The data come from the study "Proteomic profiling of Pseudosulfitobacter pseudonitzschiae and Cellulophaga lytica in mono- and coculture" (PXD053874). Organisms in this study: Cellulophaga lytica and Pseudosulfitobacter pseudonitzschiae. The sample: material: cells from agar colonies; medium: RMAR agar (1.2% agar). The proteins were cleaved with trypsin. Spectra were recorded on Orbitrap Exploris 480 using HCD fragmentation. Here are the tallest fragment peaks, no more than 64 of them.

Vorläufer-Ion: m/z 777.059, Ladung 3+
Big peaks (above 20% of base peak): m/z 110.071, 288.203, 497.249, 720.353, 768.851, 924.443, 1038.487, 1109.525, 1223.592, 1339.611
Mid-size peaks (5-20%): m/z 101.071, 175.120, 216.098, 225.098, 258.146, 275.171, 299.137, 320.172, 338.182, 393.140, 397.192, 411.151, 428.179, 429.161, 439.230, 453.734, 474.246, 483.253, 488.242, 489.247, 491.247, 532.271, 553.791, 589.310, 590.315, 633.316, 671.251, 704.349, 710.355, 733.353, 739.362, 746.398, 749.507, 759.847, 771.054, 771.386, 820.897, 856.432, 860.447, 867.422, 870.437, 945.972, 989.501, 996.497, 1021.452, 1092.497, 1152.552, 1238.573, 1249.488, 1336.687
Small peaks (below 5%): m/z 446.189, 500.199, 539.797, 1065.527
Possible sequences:
1. ISHTFVNGHLAYENGVVSEQK - 0.99
Modified residues: none; Chemical formula: C103H157N29O33; Monoisotopic mass: 2328.1499 Da; Bond coverage: 14 of 20; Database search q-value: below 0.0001; Source protein: Dihydroorotase, multifunctional complex type (Celly_0991, F0RE58); Position in protein: 415-435; Organism: Cellulophaga lytica
Peak labels: 101.071 = Imm-Q; 110.071 = Imm-H; 258.146 = y2-NH3; 275.171 = y2; 320.172 = b3-H2O; 338.182 = b3; 439.230 = b4; 488.242 = b9-H2O++; 491.247 = y4; 497.249 = b9++; 553.791 = b10++; 589.310 = b11++; 590.315 = y5; 710.355 = y19+++; 739.362 = y20+++; 746.398 = y7; 771.054 = precursor-H2O+++; 771.386 = precursor-NH3+++; 820.897 = b15++; 856.432 = b8; 860.447 = y8; 870.437 = b16++; 945.972 = y17++; 996.497 = y18++; 1152.552 = y10; 1223.592 = y11; 1336.687 = y12
Likely co-fragmented peptide: QSTEANGFSTEDLR, 2+, precursor 777.86. Ions: 175.120 = y1; 216.098 = b2; 288.203 = y2; 446.189 = b4; 532.271 = y4; 720.353 = y6; 867.422 = y7; 924.443 = y8; 1038.487 = y9; 1109.525 = y10; 1238.573 = y11; 1339.611 = y12